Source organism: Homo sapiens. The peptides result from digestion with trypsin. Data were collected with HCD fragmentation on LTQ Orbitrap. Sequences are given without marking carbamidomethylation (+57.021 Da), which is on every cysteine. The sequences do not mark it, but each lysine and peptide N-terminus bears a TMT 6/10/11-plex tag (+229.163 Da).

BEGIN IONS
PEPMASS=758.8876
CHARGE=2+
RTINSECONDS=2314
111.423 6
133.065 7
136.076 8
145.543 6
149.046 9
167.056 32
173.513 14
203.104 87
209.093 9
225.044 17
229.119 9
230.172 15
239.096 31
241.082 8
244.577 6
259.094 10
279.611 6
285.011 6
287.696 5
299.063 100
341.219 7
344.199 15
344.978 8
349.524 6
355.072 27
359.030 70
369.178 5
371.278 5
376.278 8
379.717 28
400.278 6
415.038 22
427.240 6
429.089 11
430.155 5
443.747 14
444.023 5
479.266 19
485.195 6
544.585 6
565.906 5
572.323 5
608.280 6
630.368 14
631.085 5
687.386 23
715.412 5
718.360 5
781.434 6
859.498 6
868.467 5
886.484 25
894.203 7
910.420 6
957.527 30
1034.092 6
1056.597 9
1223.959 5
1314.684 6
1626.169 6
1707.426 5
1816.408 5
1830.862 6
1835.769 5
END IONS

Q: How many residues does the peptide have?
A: It contains 13 residues.

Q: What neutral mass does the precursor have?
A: A neutral mass of 1515.761 Da follows from (m/z − 1.00728) × 2.

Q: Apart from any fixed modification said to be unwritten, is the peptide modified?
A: No.

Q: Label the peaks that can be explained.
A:
* 203.104 = y(2) +PS
* 400.278 = b(2) +AV
* 630.368 = b(4) +TE
* 687.386 = b(5) +G
* 886.484 = b(7) +AQ
* 957.527 = b(8) +A
* 1056.597 = b(9) +V
* 1314.684 = b(11) +EE
* 868.467 = b(7)-H2O
* 230.172 = tag ion

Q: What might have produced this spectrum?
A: AVTEGAQAVEEPS
Estimated probability: 0.99

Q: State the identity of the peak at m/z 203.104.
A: The ion y(2) accounts for m/z 203.104: the last 2 residues (PS), charge 1+.